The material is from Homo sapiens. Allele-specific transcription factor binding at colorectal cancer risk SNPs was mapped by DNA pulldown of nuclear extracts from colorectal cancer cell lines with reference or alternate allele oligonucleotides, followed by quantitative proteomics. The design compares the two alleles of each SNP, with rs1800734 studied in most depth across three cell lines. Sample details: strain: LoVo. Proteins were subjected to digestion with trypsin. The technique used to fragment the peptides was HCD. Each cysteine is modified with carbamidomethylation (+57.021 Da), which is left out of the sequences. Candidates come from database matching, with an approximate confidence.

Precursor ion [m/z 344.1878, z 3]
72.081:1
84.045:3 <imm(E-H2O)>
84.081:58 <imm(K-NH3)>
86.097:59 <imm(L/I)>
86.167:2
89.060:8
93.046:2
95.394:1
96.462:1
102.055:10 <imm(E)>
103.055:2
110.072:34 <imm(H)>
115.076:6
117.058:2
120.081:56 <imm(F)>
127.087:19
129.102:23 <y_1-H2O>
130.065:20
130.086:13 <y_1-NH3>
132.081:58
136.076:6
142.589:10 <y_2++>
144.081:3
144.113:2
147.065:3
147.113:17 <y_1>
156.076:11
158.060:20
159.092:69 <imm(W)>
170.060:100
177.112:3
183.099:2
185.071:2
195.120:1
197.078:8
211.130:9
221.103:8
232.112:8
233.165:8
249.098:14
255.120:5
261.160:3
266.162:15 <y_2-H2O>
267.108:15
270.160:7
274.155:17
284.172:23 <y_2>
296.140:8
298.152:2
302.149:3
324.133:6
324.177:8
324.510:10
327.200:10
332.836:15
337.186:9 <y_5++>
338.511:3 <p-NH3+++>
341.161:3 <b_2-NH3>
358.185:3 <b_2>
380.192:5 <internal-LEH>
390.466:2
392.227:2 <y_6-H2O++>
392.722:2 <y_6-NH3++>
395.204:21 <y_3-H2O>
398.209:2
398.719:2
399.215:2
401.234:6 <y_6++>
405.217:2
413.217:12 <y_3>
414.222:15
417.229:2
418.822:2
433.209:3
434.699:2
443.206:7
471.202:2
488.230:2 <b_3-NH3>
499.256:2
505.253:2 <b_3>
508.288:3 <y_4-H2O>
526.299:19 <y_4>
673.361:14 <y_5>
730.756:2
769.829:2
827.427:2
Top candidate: (+43.01)-WKFLEHK (99%)
Modifications: carbamylation on the N-terminus; Calculated monoisotopic mass: 1029.5396 Da; Explained intensity: 51%; Protein match: DNA topoisomerase 1 (TOP1, P11387); Neutral mass: 1029.542 Da